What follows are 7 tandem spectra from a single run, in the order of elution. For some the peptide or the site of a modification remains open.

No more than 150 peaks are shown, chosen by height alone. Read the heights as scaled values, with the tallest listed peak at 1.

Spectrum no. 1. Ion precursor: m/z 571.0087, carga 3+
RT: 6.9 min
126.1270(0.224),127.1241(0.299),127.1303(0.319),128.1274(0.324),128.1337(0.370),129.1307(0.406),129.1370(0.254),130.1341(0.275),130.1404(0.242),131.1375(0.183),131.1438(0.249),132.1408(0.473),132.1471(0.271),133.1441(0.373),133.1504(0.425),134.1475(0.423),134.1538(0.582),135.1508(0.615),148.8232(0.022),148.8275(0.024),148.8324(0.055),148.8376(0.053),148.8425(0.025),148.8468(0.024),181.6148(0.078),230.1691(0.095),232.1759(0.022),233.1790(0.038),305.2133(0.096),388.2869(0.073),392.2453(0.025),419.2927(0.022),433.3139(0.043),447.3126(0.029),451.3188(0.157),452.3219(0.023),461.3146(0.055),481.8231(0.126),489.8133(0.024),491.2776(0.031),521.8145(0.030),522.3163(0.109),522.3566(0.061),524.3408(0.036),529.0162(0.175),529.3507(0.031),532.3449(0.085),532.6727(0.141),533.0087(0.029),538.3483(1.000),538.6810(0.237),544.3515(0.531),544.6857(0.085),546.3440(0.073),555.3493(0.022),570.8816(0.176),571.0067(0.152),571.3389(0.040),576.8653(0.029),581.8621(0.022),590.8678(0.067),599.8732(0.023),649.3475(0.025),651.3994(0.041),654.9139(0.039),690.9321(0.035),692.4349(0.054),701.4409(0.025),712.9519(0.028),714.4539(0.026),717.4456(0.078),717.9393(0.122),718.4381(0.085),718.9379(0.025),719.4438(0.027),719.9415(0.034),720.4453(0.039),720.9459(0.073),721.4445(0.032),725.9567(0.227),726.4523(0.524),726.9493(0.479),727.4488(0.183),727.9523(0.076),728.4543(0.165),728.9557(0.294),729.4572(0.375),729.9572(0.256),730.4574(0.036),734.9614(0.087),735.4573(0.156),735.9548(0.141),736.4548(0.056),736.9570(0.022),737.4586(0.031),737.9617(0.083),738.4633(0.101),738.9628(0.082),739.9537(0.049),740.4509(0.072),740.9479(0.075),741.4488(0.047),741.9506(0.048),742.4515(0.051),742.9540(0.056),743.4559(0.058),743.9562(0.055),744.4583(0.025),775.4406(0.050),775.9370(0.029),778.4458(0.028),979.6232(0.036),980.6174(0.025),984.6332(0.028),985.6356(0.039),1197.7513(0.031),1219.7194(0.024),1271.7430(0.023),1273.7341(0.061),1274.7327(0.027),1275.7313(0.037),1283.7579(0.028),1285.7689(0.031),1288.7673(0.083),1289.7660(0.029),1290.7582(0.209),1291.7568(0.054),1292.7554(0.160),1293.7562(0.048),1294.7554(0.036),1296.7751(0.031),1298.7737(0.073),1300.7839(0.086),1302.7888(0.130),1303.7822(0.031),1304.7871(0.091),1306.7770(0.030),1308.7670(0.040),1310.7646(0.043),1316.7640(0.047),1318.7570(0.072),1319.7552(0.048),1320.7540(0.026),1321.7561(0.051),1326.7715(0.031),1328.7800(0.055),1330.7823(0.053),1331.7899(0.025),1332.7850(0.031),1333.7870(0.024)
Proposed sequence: none found
Precursor neutral mass: 1710.004 Da

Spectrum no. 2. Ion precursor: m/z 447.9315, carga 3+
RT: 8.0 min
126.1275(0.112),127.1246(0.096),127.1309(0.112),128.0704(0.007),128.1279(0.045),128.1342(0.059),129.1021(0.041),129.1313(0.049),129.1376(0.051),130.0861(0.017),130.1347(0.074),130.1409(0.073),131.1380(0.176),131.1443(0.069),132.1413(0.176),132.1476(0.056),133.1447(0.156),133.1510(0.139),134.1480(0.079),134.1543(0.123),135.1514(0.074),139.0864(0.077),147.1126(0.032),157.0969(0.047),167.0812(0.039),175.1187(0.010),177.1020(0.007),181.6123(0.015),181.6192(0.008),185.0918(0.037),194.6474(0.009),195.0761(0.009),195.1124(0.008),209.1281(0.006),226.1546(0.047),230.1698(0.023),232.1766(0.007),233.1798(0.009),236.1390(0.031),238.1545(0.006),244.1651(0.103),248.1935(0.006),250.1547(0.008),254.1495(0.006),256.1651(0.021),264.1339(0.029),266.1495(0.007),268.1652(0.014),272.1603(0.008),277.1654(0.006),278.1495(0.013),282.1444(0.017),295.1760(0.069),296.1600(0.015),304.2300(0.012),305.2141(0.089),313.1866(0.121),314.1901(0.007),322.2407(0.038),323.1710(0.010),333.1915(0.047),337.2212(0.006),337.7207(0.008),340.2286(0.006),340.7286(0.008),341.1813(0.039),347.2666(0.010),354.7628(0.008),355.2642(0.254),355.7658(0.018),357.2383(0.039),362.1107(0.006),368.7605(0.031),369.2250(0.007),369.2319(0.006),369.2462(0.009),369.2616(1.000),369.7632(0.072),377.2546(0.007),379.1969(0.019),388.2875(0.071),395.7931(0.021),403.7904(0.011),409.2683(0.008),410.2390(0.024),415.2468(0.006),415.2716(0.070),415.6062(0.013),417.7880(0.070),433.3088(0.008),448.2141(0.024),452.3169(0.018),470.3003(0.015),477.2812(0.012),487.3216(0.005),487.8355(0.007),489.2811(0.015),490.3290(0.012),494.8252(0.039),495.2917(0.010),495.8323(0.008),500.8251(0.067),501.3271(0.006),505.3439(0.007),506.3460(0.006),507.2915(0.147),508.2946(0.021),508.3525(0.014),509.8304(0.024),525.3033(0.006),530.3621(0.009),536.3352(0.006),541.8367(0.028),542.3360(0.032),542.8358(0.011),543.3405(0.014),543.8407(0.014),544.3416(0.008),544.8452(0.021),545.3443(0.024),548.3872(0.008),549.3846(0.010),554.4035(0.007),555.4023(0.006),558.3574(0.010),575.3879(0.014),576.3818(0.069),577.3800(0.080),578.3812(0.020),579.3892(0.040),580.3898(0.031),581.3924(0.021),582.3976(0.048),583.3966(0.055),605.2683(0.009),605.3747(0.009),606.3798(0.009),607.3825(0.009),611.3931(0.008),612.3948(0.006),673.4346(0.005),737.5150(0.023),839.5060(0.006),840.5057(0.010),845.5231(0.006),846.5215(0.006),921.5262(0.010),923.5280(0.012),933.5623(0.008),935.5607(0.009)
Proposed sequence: no peptide assigned
Precursor neutral mass: 1340.773 Da

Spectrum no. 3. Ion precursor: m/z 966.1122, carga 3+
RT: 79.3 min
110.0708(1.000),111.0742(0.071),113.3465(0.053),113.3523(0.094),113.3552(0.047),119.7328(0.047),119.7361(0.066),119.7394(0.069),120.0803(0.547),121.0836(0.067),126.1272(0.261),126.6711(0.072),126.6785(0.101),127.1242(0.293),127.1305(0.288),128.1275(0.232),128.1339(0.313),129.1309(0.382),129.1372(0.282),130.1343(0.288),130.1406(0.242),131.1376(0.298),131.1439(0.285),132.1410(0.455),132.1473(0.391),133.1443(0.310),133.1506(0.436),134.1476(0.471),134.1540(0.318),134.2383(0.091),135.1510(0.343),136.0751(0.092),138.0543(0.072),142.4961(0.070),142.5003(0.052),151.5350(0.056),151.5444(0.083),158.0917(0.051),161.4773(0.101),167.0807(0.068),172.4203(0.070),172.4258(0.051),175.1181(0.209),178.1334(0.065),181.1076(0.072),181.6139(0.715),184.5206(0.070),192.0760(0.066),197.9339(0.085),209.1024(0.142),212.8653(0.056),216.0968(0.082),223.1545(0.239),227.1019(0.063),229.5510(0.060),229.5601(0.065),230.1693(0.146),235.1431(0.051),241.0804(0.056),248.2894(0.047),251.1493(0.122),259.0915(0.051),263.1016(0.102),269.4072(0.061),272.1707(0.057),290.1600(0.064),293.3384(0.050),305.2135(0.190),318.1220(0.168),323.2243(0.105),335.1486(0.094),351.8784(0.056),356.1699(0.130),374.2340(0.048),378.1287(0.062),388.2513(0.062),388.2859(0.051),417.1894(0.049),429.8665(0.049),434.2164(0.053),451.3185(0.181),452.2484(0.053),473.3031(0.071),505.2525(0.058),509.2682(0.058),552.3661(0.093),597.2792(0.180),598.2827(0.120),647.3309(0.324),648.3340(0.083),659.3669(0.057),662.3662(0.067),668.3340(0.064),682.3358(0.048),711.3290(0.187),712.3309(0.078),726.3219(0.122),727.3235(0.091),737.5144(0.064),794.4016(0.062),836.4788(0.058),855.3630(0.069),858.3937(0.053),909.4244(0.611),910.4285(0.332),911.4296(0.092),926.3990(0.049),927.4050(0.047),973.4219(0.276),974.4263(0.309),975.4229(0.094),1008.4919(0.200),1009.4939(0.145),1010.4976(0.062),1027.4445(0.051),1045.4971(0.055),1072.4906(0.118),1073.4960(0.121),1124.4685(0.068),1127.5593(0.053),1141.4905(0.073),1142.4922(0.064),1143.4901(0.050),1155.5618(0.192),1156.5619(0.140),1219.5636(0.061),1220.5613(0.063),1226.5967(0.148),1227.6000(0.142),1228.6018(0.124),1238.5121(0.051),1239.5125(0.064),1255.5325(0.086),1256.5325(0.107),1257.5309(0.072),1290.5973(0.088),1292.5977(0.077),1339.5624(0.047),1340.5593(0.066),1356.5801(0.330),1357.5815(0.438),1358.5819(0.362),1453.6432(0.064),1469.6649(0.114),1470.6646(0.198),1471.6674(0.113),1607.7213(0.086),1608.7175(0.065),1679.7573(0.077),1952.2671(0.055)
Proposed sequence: unknown
Precursor neutral mass: 2895.315 Da

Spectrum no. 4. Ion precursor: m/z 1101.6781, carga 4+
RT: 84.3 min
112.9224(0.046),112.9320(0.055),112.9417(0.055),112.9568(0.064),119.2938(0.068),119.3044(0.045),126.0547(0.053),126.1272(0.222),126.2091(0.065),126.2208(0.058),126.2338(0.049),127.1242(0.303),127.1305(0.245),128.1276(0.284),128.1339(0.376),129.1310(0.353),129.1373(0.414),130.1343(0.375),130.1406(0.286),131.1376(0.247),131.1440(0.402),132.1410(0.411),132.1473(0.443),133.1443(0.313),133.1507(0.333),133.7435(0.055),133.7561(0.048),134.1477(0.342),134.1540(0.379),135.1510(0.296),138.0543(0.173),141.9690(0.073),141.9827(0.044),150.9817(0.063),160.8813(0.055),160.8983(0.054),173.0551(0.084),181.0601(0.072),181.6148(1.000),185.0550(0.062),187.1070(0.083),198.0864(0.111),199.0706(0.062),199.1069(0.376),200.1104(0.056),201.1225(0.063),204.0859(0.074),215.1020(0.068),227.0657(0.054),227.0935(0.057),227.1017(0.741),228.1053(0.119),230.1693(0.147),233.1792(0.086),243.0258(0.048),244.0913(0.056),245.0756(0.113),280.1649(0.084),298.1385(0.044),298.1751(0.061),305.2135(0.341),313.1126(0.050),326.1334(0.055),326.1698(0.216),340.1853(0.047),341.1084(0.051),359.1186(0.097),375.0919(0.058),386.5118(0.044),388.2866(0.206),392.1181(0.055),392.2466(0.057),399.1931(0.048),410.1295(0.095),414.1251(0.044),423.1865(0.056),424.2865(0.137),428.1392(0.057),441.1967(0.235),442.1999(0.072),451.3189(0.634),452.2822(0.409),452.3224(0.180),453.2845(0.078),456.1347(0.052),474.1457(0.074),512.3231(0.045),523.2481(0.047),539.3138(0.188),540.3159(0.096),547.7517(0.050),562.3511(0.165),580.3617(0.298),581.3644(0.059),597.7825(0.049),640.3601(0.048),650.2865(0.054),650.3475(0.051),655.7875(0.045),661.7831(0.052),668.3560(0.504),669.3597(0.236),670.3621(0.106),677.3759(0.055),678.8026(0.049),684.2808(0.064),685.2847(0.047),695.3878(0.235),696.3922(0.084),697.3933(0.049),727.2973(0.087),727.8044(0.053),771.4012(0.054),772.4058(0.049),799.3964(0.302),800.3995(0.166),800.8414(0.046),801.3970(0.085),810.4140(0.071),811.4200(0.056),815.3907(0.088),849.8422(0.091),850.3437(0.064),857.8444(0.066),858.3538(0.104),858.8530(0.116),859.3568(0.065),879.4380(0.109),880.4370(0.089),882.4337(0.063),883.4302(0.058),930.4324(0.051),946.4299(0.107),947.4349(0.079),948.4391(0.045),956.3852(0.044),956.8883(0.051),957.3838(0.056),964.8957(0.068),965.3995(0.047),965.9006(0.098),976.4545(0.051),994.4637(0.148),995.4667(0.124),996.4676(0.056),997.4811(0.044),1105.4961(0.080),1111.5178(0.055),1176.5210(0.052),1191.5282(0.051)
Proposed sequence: none found
Precursor neutral mass: 4402.683 Da

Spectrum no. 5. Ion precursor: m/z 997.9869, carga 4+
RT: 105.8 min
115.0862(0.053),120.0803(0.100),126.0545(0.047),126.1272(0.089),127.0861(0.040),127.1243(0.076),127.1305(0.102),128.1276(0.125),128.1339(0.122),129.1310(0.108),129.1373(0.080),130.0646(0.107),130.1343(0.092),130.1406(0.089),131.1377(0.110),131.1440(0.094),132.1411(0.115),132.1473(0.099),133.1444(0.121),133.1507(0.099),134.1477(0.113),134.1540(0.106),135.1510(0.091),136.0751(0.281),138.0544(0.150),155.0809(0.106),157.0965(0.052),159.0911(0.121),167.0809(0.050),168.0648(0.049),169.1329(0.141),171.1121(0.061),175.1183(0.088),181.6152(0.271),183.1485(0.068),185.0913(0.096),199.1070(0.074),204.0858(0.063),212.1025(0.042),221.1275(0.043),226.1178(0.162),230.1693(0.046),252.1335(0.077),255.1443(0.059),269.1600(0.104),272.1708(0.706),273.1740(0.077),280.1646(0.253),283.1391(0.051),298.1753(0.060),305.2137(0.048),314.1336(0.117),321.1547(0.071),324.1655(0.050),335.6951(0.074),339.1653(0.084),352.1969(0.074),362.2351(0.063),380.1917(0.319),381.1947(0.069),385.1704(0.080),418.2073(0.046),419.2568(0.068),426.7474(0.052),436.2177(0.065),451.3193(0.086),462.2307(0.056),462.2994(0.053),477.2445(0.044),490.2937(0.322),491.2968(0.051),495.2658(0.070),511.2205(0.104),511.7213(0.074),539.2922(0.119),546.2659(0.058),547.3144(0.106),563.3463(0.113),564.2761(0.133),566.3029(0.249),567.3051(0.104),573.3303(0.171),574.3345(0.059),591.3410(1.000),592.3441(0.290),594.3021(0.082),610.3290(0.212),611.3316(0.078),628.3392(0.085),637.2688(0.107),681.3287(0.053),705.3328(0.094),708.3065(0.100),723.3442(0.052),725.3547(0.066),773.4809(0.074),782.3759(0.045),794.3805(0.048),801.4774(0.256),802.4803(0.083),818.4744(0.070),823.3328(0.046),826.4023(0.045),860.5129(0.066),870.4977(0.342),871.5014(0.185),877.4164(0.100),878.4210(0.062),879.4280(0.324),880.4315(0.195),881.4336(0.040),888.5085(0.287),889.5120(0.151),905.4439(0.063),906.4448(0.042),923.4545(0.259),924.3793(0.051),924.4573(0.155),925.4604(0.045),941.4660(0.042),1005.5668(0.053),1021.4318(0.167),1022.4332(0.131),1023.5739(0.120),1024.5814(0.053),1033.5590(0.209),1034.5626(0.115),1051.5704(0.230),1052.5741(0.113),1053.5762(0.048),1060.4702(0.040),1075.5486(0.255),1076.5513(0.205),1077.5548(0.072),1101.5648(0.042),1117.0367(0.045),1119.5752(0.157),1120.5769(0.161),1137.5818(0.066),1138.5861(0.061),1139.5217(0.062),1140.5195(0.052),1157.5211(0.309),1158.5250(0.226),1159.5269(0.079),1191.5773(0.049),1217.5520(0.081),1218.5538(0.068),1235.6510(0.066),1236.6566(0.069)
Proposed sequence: no peptide assigned
Precursor neutral mass: 3987.918 Da

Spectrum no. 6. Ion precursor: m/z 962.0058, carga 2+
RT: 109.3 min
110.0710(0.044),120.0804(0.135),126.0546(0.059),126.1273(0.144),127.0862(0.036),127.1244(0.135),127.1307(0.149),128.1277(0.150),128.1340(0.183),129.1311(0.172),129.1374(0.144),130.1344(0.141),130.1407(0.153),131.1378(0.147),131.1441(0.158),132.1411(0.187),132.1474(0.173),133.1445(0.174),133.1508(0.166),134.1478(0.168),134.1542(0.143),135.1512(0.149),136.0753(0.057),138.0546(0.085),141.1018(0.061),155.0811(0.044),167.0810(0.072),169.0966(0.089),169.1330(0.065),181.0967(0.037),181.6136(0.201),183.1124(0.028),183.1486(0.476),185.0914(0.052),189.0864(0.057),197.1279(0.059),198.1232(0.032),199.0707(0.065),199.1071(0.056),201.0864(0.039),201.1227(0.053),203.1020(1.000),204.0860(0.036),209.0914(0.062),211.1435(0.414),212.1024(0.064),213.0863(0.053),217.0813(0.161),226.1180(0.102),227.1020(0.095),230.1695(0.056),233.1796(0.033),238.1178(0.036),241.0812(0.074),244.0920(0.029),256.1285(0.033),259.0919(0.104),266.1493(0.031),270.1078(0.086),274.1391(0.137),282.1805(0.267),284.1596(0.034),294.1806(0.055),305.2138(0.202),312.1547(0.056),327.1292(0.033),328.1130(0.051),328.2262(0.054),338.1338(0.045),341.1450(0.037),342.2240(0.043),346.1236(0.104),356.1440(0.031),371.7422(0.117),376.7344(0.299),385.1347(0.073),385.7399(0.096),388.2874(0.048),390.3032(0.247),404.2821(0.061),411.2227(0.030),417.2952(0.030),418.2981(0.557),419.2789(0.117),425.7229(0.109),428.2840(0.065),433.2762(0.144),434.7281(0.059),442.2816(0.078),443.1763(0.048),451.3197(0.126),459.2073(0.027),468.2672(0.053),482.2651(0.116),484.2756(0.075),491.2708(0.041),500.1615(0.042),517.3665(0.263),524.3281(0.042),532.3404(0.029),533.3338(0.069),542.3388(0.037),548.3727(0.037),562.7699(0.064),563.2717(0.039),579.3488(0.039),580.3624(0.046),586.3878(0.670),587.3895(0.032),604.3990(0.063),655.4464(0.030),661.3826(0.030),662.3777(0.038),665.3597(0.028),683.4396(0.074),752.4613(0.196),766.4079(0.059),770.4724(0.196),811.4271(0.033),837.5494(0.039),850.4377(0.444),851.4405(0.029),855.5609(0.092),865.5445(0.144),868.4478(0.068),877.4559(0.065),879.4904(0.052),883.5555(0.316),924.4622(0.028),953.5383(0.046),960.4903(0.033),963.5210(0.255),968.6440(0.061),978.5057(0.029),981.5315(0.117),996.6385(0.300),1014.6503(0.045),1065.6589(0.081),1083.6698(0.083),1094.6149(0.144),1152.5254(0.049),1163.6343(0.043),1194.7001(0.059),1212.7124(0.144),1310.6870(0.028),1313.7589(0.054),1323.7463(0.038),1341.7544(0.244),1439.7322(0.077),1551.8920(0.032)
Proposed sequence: unassigned
Precursor neutral mass: 1921.997 Da

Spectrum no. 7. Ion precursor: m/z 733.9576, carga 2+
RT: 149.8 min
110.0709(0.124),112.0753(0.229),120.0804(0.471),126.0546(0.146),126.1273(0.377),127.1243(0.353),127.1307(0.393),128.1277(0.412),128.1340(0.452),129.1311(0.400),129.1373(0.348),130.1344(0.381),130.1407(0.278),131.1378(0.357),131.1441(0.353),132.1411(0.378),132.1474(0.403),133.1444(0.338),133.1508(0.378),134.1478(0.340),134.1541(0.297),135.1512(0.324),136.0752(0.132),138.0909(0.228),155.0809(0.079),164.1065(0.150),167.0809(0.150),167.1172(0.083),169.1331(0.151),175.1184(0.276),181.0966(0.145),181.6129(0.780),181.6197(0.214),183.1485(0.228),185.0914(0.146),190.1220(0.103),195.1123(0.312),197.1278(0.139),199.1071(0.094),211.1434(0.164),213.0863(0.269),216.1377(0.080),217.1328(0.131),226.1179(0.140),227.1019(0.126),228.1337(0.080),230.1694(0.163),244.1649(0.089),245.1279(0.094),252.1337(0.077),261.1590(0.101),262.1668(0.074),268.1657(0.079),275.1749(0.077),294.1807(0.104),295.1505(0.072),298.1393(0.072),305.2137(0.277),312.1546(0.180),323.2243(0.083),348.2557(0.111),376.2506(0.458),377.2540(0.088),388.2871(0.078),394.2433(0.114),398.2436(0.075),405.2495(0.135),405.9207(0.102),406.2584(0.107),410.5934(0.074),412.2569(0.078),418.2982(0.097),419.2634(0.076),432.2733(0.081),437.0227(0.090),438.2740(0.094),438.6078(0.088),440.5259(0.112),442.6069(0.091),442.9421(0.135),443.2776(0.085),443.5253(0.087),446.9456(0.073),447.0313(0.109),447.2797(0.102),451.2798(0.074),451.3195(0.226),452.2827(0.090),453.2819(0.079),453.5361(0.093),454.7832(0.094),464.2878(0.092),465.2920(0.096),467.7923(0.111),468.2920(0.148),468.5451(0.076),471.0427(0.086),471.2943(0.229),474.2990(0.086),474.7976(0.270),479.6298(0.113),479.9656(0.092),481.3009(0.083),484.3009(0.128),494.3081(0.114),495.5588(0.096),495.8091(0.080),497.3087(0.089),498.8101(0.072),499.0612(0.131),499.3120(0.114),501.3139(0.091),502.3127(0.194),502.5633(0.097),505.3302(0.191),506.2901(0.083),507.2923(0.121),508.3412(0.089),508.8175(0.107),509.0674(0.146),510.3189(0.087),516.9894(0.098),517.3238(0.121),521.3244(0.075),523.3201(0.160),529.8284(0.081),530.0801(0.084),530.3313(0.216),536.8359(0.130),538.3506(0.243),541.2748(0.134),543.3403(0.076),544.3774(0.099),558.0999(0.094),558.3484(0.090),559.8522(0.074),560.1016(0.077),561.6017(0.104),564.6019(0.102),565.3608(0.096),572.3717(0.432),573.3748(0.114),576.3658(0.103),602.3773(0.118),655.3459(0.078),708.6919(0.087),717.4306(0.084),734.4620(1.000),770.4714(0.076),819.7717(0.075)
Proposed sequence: unassigned
Precursor neutral mass: 1465.901 Da

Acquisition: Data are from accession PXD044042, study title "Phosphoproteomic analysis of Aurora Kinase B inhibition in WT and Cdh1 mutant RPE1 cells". The sample material stems from Homo sapiens. Sample details: strain: RPE1; material: cells; tmt mix: wild type and Cdh1 mutant, barasertib and untreated. The peptides result from digestion with trypsin. These are HCD spectra acquired on Orbitrap Eclipse.